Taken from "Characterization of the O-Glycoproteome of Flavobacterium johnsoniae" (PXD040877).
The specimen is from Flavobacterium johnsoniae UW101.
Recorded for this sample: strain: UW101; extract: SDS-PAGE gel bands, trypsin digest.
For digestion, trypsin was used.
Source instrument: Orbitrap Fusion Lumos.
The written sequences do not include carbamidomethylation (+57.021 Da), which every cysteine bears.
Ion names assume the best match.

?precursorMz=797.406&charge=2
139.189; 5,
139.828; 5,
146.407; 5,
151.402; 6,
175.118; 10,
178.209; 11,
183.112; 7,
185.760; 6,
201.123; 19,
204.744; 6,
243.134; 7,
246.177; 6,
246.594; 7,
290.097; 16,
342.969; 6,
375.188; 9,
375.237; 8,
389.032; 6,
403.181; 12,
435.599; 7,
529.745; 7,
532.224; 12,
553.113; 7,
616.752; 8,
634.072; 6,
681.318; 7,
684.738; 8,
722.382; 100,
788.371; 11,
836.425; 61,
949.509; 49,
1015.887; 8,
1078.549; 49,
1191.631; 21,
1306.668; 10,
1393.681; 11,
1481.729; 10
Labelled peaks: 175.12 [y1], 183.11 [b2-H2O], 201.12 [b2], 243.13 [int. LE], 290.10 [int. SSD], 375.19 [a4], 375.24 [y3], 403.18 [b4], 722.38 [y6], 836.43 [y7], 949.51 [y8], 1078.55 [y9], 1191.63 [y10], 1306.67 [y11], 1393.68 [y12]
Putative peptide: ISSDLELNPSYLSR 0.99
Mods: none; Elemental formula: C69H112N18O25; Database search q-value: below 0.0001; Organism: Flavobacterium johnsoniae; Stretches of unproven order: I1-S2, P9-Y11, L12-S13